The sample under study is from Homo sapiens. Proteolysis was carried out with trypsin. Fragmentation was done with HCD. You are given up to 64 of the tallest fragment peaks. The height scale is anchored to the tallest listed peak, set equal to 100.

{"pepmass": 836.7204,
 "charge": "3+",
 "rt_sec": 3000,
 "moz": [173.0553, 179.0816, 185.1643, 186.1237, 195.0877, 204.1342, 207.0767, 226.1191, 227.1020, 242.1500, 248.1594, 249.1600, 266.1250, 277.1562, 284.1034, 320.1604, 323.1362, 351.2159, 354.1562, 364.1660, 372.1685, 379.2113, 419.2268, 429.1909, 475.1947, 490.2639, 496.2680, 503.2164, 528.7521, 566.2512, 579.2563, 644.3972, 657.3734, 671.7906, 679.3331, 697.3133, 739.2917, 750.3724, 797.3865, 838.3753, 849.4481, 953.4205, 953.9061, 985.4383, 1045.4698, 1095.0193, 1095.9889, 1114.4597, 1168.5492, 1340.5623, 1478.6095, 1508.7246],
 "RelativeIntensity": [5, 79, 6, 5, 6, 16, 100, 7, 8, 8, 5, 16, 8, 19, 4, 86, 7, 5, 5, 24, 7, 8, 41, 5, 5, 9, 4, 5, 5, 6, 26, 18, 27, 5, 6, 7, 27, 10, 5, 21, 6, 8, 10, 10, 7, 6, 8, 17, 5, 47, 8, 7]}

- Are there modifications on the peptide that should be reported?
  Yes. To report: carbamylation on the N-terminus, carbamidomethylation on C16 and carbamidomethylation on C19.

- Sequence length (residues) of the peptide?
  Residues: 21.

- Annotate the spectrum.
  y2 204.13, y3 364.17, y5 579.26, y6 739.29, y8 985.44, y9 1114.46, y11 1340.56, y16++ 953.42, y18++ 1045.47, y18+++ 697.31, y19++ 1095.02, b1 207.08, b2 320.16, b3 419.23, b4 490.26, y2-H2O 186.12, y4-NH3 475.19, a1 179.08, internal-GH 195.09, internal-PE 227.10, internal-ALG 242.15, internal-GHA 266.13, internal-HAY 372.17, internal-ALGH 379.21, internal-GHAY 429.19, internal-PEEF 503.22

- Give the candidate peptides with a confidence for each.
  [+43.0058]-YLVALGHAYHPEEFVC[+57.0215]SQC[+57.0215]GK (confidence 0.99)